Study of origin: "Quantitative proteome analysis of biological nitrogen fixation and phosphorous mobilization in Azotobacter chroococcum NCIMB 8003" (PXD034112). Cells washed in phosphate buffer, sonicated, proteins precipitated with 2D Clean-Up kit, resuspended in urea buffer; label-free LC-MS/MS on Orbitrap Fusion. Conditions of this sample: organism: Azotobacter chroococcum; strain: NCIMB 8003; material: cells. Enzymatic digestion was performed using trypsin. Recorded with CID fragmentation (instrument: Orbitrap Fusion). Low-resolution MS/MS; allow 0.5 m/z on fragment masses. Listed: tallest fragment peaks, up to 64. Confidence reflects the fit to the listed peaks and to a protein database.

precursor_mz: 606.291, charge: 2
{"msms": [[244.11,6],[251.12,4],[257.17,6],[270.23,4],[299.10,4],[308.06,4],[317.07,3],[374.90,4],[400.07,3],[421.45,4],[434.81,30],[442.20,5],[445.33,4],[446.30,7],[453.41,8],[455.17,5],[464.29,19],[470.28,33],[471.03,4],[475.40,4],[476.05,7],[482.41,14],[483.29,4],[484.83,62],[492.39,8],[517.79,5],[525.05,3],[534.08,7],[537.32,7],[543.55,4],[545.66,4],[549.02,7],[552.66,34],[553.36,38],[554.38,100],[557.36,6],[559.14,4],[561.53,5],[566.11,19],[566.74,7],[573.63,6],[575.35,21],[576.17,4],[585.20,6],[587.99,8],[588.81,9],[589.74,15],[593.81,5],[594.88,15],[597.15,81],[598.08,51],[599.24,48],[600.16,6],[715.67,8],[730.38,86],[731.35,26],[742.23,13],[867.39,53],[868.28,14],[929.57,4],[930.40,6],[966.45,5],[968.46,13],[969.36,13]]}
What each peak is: 470.28 y(4) | 730.38 y(6) +ME | 867.39 y(7) +H | 968.46 y(8) +T | 484.83 y(8)^2 | 244.11 b(3) +SGV | 482.41 b(5) +TH | 742.23 b(7) +ME | 966.45 b(9) +SH | 464.29 b(5)-H2O | 597.15 p-H2O^2 | 483.29 b(5) M+1 | 731.35 y(6) M+1 | 868.28 y(7) M+1
Top hit: SGVTHMESHAR
Confidence: confident
Other possibilities: none
Modified residues: none; Formula: C48H78N18O17S; Backbone bonds with an ion: 5 of 10; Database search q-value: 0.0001; Order not fixed by the main ion series: S1-V3, M6-E7, S8-H9, A10-R11